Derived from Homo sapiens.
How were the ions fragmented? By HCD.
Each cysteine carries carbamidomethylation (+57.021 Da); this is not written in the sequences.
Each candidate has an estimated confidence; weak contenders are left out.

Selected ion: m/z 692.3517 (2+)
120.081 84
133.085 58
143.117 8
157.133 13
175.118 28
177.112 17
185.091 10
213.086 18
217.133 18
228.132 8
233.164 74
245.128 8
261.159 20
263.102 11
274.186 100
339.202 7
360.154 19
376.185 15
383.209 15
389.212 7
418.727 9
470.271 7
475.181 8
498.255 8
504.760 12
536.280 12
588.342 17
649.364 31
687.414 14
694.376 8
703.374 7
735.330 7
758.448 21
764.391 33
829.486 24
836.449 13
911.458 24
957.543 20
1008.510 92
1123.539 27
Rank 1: LFDPFDLFDVR - 99%
Mods: none; Chemical formula: C67H94N14O18; Error: +1.3 ppm; Explained intensity: 71%; Bonds covered: 9 of 10; From protein: Guanine nucleotide exchange factor VAV2 (VAV2, P52735); Neutral mass: 1382.689 Da; Stretches of unproven order: L1-F2
Peak labels: 175.118 [y1], 274.186 [y2], 389.212 [y3], 536.280 [y4], 649.364 [y5], 764.391 [y6], 911.458 [y7], 1008.510 [y8], 504.760 [y8²⁺], 1123.539 [y9], 261.159 [b2], 376.185 [b3], 735.330 [b6], 233.164 [a2], 185.091 [DP-CO internal], 213.086 [DP internal], 217.133 [PF-CO internal], 245.128 [PF internal], 263.102 [FD internal], 360.154 [FDP internal], 475.181 [DPFD internal], 120.081 [Imm-F]